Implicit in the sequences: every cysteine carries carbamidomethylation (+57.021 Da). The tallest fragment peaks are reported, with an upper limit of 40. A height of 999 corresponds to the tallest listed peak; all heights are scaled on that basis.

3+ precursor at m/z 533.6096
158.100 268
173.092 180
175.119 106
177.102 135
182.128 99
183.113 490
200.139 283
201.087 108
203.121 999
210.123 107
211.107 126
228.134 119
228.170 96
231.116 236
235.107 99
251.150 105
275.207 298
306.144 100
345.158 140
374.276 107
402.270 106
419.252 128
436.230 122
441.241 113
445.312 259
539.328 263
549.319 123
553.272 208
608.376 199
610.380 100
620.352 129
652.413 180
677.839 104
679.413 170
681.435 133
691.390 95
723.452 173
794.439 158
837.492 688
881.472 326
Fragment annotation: {"275.21": "y2 +KK", "374.28": "y3 +V", "445.31": "y4 +A", "608.38": "y5 +Y", "679.41": "y6 +A", "794.44": "y7 +D", "881.47": "y8 +S", "441.24": "y8++", "228.13": "b2 +QV", "677.84": "y13-NH3++", "210.12": "b2-H2O", "211.11": "b2-NH3", "553.27": "b6-H2O", "200.14": "a2", "306.14": "int TGF"}
Best candidate: QVQGTGFSDAYAVKK
Confidence in the match: 99%
Competing matches: nothing close
PTMs: none
Elemental formula: C71H111N19O23
Calculated mass: 1597.8100 Da
Share of listed intensity explained: 34%
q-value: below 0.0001
Source protein: Lipoprotein, putative (SPO2738, Q5LPW1)
Location: 279-293

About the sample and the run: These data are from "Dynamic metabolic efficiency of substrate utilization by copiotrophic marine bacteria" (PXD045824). The study covers Alteromonas macleodii and Ruegeria pomeroyi DSS-3. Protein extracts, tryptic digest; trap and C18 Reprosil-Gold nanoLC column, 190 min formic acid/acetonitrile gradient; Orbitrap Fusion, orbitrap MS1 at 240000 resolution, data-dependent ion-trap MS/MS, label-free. Sample conditions: strain: DSS-3; material: cells; medium: acetate. For digestion, trypsin was used. MS used: Orbitrap Fusion.